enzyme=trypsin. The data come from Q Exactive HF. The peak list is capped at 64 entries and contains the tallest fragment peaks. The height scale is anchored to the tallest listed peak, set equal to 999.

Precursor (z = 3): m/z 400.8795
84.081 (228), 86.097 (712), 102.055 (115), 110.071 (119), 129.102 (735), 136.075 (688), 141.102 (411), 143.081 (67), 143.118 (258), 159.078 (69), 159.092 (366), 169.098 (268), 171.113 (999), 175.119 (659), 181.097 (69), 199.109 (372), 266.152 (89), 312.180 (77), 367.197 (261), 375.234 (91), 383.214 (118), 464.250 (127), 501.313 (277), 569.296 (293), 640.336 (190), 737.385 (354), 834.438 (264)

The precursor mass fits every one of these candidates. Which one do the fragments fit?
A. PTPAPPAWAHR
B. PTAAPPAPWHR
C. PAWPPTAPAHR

PTPAPPAWAHR, listed as A. Compare the matched b and y ions: 10 for A, 3 for B and 4 for C.

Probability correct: 99%
Annotated peaks:
- a2, 171.113
- y1, 175.119
- int PA-CO, 141.102
- b2, 199.109
- immonium W, 159.092
- y6, 737.385
- y4, 569.296
- int PA, 169.098
- y7, 834.438
- b4, 367.197
- y5, 640.336
- b5, 464.250
- immonium H, 110.071
- y3, 383.214
- int PAP, 266.152
- y2, 312.180
- b2-H2O, 181.097